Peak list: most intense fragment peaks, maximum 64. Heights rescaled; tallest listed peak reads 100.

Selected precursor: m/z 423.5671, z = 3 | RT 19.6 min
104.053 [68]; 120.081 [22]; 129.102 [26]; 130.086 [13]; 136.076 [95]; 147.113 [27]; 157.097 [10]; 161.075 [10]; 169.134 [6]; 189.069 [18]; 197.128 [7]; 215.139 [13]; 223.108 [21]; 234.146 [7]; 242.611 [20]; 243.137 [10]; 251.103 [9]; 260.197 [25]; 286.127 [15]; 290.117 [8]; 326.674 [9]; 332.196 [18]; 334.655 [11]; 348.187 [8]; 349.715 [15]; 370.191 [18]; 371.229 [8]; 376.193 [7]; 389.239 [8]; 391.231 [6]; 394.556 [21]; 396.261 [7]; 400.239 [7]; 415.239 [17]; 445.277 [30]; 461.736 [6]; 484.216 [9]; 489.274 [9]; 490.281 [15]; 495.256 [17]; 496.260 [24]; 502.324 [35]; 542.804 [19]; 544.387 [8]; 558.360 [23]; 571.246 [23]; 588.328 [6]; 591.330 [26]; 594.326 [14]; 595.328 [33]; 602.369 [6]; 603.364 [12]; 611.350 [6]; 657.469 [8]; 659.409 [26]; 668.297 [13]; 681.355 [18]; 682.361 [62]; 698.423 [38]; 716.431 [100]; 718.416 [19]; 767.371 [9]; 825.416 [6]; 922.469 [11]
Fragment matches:
- 147.113: y1 +K
- 260.197: y2 +I
- 389.239: y3 +E
- 502.324: y4 +I
- 542.804: y9 2+
- 591.330: y10 2+ +P
- 394.556: y10 3+
- 571.246: b5
- 286.127: b5 2+
- 668.297: b6 +P
- 334.655: b6 2+
- 767.371: b7 +V
- 129.102: y1-H2O
- 130.086: y1-NH3
- 371.229: y3-H2O
- 157.097: a2
Top candidate: SPDRDPVIEIK (high, 99%)
Chemical formula: C55H93N15O19 | Precursor error: +1.8 ppm | Share of listed intensity explained: 24% | Backbone bonds with an ion: 8 of 10 | Protein: histidine kinase (Celly_3194, F0REJ6) | Protein's organism: Cellulophaga lytica | Observed mass: 1267.679 Da
Likely interfering peptide: YSVFNSK, 2+, precursor 422.71. Ions: y2 234.146, b2 251.103, y3 348.187, y4 495.256, y5 594.326, y6 681.355

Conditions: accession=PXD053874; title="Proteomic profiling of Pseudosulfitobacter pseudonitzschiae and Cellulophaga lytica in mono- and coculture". Species in the dataset: Cellulophaga lytica and Pseudosulfitobacter pseudonitzschiae. Digestion of the proteins employed trypsin. Data were collected with HCD fragmentation on Orbitrap Exploris 480.